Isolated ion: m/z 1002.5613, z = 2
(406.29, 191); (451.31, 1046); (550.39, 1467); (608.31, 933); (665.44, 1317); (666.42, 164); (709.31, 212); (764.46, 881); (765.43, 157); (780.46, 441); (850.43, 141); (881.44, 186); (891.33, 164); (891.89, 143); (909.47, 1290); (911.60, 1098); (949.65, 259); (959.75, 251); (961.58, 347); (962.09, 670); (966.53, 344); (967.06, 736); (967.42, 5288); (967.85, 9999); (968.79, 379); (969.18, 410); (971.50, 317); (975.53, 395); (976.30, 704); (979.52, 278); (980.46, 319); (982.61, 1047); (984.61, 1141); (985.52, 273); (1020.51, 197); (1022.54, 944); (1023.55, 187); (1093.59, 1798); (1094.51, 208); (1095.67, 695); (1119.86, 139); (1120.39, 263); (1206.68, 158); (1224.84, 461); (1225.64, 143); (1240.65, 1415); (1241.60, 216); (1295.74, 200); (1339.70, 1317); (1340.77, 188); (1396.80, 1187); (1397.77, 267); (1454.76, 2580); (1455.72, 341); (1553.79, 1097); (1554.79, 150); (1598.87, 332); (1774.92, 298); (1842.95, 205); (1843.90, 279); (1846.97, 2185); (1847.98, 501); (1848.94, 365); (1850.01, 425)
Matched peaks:
406.29  b1
451.31  y1
550.39  y2
608.31  b3
665.44  y3
666.42  y3 isotope
709.31  b4
764.46  y4
765.43  y4 isotope
780.46  b5
909.47  b6
911.60  y5
982.61  y6
1022.54  b7
1023.55  b7 isotope
1093.59  b8
1094.51  b8 isotope
1095.67  y7
1206.68  y8-H2O
1224.84  y8
1240.65  b9
1241.60  b9 isotope
1295.74  y9
1339.70  b10
1340.77  b10 isotope
1396.80  y10
1397.77  y10 isotope
1454.76  b11
1455.72  b11 isotope
1553.79  b12
1554.79  b12 isotope
1598.87  y12
Best match: [TMTpro]-TSDTAELAFVDVK[TMTpro]
Confidence: high
Modifications: a TMTpro tag on the N-terminus and a TMTpro tag on K13 | Molecular formula: C77[13C]14H148N16[15N]4O29 | Precursor mass error: +0.4 ppm | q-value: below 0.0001 | Organism: Streptomyces formicae | Neutral mass: 2003.108 Da | Order not fixed by the main ion series: S2-D3

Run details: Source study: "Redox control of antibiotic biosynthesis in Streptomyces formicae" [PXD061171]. Species: Streptomyces formicae. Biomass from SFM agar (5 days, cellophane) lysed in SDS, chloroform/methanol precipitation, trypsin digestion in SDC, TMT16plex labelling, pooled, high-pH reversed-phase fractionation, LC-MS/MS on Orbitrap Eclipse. Sample details: material: whole-cell biomass; medium: SFM agar; time: 5 days growth. The proteins were cleaved with trypsin. These are CID spectra acquired on Orbitrap Eclipse. Fragments were measured at unit resolution, so match them within 0.5 m/z.